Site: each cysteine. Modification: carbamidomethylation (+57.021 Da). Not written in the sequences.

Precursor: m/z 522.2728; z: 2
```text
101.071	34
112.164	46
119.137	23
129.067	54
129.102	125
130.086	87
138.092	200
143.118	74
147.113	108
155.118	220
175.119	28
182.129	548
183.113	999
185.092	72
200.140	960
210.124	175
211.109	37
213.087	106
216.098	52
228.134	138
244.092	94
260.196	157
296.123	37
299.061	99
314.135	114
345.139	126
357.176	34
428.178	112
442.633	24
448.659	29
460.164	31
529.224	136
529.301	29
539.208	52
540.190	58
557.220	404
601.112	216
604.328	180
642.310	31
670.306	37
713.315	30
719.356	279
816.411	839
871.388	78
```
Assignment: QVPDTNEIK 99%
PTMs: none
Chemical formula: C44H74N12O17
Calculated monoisotopic mass: 1042.5295 Da
Matched intensity: 59%
Backbone bonds with an ion: 5 of 8
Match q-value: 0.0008
Neutral mass: 1042.531 Da
Stretches of unproven order: Q1-V2, T5-E7
Ion assignments:
* 147.113 = y1 +K
* 260.196 = y2 +I
* 604.328 = y5 +TNE
* 719.356 = y6 +D
* 816.411 = y7 +P
* 228.134 = b2 +QV
* 129.102 = y1-18
* 130.086 = y1-17
* 210.124 = b2-18
* 211.109 = b2-17
* 101.071 = a1
* 200.140 = a2
* 185.092 = int. PD-28
* 213.087 = int. PD
* 216.098 = int. TN
* 244.092 = int. NE
* 296.123 = int. PDT-18
* 314.135 = int. PDT
* 345.139 = int. TNE
* 357.176 = int. NEI
* 428.178 = int. PDTN
* 460.164 = int. DTNE
* 557.220 = int. PDTNE
* 670.306 = int. PDTNEI

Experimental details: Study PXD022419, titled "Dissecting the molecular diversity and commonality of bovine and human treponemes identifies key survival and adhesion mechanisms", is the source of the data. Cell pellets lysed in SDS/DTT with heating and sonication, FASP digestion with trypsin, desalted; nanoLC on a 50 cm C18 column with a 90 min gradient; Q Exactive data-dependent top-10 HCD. Conditions of this sample: organism: Treponema pedis; material: cell pellet. The sample was digested using trypsin. The mass spectrometer was Q Exactive.